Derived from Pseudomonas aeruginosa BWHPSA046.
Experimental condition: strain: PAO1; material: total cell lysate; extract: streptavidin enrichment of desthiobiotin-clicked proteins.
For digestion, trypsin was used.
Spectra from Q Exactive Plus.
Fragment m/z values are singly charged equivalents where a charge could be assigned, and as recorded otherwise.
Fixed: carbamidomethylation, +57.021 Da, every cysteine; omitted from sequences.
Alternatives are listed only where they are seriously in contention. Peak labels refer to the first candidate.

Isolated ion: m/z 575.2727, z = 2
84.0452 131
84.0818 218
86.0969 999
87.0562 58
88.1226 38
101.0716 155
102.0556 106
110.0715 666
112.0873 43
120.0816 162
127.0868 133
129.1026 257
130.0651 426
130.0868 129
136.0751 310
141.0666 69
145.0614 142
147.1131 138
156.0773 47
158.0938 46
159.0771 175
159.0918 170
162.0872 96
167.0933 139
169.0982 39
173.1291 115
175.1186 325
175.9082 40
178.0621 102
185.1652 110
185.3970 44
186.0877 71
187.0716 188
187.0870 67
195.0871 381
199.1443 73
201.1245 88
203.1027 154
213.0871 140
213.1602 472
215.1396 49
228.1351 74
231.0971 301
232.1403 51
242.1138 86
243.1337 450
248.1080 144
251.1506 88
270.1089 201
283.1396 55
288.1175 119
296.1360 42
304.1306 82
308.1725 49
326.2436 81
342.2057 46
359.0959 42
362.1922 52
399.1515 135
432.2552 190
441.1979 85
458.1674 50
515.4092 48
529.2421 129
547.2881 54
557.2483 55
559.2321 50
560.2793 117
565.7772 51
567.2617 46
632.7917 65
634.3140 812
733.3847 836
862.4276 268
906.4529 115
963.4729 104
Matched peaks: 175.1186: y1 +R, 232.1403: y2 +G, 432.2552: y4 +SL, 547.2881: y5 +D, 634.3140: y6 +S, 733.3847: y7 +V, 862.4276: y8 +E, 963.4729: y9 +T, 187.0716: b2 +DA, 288.1175: b3 +T, 158.0938: y1-NH3, 270.1089: b3-H2O, 399.1515: b4-H2O, 159.0771: a2, 84.0452: Imm-E-H2O, 86.0969: Imm-L/I, 102.0556: Imm-E, 112.0873: Imm-R-NH3
Putative peptide: DATEVSDSLGR, probability 0.99
PTMs: none | Chemical formula: C45H76N14O21 | Calculated monoisotopic mass: 1148.5309 Da | Mass error: -0.1 ppm | Matched intensity: 38% | Bond coverage: 8 of 10 | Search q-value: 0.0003 | Order taken from the database: D1-A2, S8-L9